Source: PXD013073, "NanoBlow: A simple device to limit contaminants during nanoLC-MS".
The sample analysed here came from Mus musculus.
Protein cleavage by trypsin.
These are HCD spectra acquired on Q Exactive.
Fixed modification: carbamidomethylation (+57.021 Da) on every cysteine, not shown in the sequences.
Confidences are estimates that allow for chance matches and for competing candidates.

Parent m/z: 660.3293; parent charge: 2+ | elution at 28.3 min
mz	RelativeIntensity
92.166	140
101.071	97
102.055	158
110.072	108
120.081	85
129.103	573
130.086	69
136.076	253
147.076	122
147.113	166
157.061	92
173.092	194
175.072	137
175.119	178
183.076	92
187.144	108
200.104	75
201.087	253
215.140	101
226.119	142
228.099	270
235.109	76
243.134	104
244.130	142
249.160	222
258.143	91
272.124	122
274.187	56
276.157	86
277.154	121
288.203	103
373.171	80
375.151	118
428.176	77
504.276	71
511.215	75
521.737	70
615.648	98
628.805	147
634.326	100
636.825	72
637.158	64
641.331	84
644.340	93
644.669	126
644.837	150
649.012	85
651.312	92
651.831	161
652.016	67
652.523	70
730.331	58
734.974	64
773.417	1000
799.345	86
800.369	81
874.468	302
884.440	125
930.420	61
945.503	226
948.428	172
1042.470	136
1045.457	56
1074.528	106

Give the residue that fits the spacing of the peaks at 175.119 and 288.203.
The match is leucine or isoleucine (L/I): gap 113.084, residue mass 113.084.

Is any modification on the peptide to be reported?
No, none to report.

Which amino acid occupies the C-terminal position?
The residue is arginine (R).

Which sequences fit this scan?
SSAEATPTASEIR (0.99)

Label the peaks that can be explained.
102.06  imm E
147.08  a2
157.06  b2-H2O
175.07  b2
175.12  y1
228.10  b3-H2O
272.12  internal AEA
288.20  y2
373.17  internal AEAT
375.15  b4
428.18  b5-H2O
504.28  y4
773.42  y7
874.47  y8
945.50  y9

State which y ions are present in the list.
y1, y2, y4, y7, y8 and y9.

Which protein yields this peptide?
G protein-regulated inducer of neurite outgrowth 1 (Gprin1, Q3UNH4), residues 86 to 98.

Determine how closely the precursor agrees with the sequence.
Theoretical m/z 660.3255; mass error +5.7 ppm.